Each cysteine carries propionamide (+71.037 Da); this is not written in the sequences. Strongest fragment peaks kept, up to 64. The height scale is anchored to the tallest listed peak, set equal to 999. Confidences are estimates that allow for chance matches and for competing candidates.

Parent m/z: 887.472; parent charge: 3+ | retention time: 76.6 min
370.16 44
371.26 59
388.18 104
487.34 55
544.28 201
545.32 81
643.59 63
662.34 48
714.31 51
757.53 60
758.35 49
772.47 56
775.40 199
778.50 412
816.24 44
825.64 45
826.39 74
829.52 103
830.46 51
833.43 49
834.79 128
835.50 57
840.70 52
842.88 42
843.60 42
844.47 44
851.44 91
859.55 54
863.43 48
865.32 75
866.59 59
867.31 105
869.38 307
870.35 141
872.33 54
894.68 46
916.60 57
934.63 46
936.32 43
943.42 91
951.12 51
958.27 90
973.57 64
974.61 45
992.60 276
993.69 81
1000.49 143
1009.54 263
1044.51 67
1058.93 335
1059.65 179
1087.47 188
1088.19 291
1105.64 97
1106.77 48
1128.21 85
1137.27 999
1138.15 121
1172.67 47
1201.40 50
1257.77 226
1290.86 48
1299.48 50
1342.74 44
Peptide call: GM(+15.99)GEASLLPTAAAIANAIYDAVGVQIK (0.99)
Molecular formula: C117H194N30O38S; Calculated mass: 2659.3891 Da; Intensity explained: 62%; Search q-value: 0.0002; Observed mass: 2659.394 Da; Stretches of unproven order: G1-L7, A12-A15, N16-A17, D20-A21, Q25-I26
Ion assignments: y3-NH3 (371.26) | y3 (388.18) | y4 (487.34) | y5 (544.28) | y5 isotope (545.32) | b7 (662.34) | b8 (775.40) | b17 2+ (778.50) | y8 (829.52) | y8 isotope (830.46) | b18 2+ (834.79) | b9 (872.33) | b19 2+ (916.60) | y19 2+ (943.42) | b10 (973.57) | y9 (992.60) | y9 isotope (993.69) | b21-H2O 2+ or y20 2+ (1000.49) | b21 2+ (1009.54) | b11 (1044.51) | b22 2+ (1058.93) | b23 2+ or a12 (1087.47) | y10 (1105.64) | y10 isotope (1106.77) | b24-H2O 2+ (1128.21) | b24 2+ (1137.27) | b26 2+ (1257.77) | y12 (1290.86)

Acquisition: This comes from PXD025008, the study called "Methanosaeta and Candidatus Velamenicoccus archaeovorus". Sample conditions: run type: fraction series; organism: Methanosaeta and Candidatus Velamenicoccus archaeovorus (enrichment culture); material: cells; medium: methanogenic medium with limonene as carbon source; extract: 10 000 S pellet (10kS cells); fraction: gel slice 02. The proteins had been digested by trypsin. Instrument: LTQ Orbitrap Velos; fragmentation: CID. The fragment scans are low resolution (about ±0.5 m/z).